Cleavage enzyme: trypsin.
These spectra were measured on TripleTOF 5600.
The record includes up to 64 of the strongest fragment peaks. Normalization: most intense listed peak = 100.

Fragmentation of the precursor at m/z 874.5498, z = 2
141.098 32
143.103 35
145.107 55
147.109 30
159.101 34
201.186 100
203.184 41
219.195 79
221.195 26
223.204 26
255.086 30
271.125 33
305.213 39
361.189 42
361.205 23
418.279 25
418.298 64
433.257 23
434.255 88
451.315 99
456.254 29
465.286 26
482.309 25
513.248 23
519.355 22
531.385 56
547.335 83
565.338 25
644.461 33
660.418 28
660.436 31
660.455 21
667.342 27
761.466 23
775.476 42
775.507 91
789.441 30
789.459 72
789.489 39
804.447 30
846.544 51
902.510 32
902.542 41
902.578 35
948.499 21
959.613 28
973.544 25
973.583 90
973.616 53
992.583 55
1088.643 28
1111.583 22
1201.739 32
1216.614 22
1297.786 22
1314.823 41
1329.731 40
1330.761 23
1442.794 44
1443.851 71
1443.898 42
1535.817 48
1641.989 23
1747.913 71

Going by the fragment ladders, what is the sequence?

The 2+ precursor at m/z 874.5498 corresponds to a neutral mass of 1747.085 Da.

y series from the C-terminal end, starting value H2O + H+ (19.018):
y1 451.315: +432.297 = K(+304.21)
y ion 846.544: +395.229 = an unassigned stretch
y ion 959.613: +113.069 = L/I
y ion 1088.643: +129.030 = E
y ion 1201.739: +113.096 = L/I
y ion 1314.823: +113.084 = L/I
Subtract the last y ion from the whole peptide (MH+): 433.27 = E with the terminal +304.21

The b series is read from the N-terminus and starts from a proton (1.007):
b1 434.255: +433.248 = E with the terminal +304.21
b2 547.335: +113.080 = L/I
b3 660.418: +113.083 = L/I
b4 789.459: +129.041 = E
b5 902.542: +113.083 = L/I
b6 973.583: +71.041 = A

From b 973.583, y 451.315 and the neutral mass: 324.20 = an unassigned stretch

These singly charged ions give only part of the sequence: (+304.21)-ELLELA[324.20 Da]K(+304.21). I and L are not distinguished.

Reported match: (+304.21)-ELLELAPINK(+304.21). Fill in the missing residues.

The gap of 324.20 is PIN, calculated 324.180.
The peptide's calculated mass is 1747.070 Da.

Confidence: almost certain
Fragment annotation: 305.213 is whole tag | 434.255 is b1 | 451.315 is y1 | 547.335 is b2 | 660.418 is b3 | 761.466 is a4 | 789.459 is b4 | 846.544 is y5 | 902.542 is b5 | 959.613 is y6 | 973.583 is b6 | 1088.643 is y7 | 1201.739 is y8 | 1297.786 is y9-NH3 | 1314.823 is y9